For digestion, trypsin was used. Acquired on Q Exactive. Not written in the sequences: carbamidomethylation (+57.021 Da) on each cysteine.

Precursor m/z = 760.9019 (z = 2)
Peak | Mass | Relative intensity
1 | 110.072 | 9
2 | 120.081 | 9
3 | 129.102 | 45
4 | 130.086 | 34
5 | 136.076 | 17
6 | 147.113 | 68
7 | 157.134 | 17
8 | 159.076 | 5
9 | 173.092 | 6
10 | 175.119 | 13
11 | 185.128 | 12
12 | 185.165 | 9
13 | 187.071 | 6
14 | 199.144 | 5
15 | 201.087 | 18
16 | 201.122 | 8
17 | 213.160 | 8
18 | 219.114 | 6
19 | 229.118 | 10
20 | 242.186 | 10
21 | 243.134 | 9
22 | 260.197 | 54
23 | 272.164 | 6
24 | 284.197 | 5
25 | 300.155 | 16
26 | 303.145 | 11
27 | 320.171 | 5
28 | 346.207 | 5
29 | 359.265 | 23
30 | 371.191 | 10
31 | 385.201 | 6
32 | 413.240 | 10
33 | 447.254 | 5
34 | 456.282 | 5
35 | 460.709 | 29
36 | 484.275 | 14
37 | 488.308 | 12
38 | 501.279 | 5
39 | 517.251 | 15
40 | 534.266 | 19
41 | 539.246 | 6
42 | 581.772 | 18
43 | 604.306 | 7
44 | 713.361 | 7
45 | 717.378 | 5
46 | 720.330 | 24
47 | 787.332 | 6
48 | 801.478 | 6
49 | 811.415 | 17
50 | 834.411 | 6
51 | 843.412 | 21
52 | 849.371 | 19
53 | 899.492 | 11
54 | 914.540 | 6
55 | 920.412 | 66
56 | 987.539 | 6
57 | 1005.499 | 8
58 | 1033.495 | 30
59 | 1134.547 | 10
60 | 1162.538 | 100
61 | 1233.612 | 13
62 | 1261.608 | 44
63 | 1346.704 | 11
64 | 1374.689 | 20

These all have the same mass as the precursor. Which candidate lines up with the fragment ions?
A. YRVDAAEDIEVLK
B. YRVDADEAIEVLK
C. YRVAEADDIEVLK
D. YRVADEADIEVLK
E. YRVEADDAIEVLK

B fits best. Matches among the b and y ions: 15 for A, 18 for B, 13 for C, 13 for D and 14 for E.

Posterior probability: 99%
Interpreted peaks:
147.113 → y1
260.197 → y2
359.265 → y3
488.308 → y4
801.478 → y7
987.539 → y9
320.171 → b2
534.266 → b4
720.330 → b6
849.371 → b7
920.412 → b8
460.709 → b8^2+
1033.495 → b9
517.251 → b9^2+
1162.538 → b10
581.772 → b10^2+
1261.608 → b11
1374.689 → b12
129.102 → y1-H2O
130.086 → y1-NH3
242.186 → y2-H2O
303.145 → b2-NH3
1005.499 → a9
1134.547 → a10
1233.612 → a11
1346.704 → a12
157.134 → int. AI-CO
159.076 → int. DA-CO
173.092 → int. EA-CO
185.128 → int. AI
185.165 → int. VL-CO
187.071 → int. DA
201.087 → int. EA
201.122 → int. EV-CO
213.160 → int. VL
229.118 → int. EV
243.134 → int. IE
413.240 → int. AIEV
136.076 → immonium Y